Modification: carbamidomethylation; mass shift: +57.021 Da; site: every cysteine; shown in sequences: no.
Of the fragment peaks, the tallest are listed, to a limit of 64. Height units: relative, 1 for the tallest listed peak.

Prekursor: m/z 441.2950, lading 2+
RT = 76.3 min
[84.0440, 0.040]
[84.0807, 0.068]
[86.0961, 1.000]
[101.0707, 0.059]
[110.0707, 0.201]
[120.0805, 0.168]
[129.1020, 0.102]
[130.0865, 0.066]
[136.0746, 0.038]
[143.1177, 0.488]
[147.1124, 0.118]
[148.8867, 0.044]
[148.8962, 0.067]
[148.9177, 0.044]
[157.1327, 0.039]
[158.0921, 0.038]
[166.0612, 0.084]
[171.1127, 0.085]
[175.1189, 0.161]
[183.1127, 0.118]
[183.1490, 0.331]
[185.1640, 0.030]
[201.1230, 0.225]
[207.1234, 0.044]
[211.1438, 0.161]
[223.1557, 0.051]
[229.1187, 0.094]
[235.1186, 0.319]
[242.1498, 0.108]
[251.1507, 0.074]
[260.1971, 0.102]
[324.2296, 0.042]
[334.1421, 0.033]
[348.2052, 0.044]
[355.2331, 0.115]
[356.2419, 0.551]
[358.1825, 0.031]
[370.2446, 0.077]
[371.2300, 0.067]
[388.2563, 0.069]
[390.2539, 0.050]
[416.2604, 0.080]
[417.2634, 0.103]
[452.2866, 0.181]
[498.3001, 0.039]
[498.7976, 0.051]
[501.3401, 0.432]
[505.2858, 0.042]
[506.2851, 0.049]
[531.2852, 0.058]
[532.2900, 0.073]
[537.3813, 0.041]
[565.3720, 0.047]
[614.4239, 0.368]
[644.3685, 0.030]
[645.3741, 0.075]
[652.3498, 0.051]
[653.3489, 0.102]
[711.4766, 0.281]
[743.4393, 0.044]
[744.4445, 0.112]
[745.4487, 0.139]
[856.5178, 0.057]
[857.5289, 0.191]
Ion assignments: imm. Q-17 84.0440; imm. K-17 84.0807; imm. L/I 86.0961; imm. Q 101.0707; y(1)-18 129.1020; y(1)-17 130.0865; a(2) 143.1177; y(1) 147.1124; b(2) 171.1127; int. LP-28 183.1490; int. LP 211.1438; int. LQ 242.1498; y(2) 260.1971; int. LPL 324.2296; int. LLQ 355.2331; y(6)^2 356.2419; y(3)-18 370.2446; y(3)-17 371.2300; y(3) 388.2563; int. PLLQ 452.2866; y(4) 501.3401; int. PLLQL 565.3720; y(5) 614.4239; y(6) 711.4766
Likeliest peptide: GLPLLQLK
Est. probability: 0.99
Alternative assignments: none close
Theoretical neutral mass: 880.5746 Da
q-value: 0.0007
Source protein: Ribosome biogenesis protein BOP1 homolog (TGME49_301390, A0A125YLE8)
Protein positions: 786-793

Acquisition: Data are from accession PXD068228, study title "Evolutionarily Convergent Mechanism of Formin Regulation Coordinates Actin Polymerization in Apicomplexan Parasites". The sample is from Toxoplasma gondii ME49. Sample conditions: strain: ME49; extract: in-gel tryptic digest. Proteins were cut into peptides with trypsin. The instrument was Orbitrap Eclipse.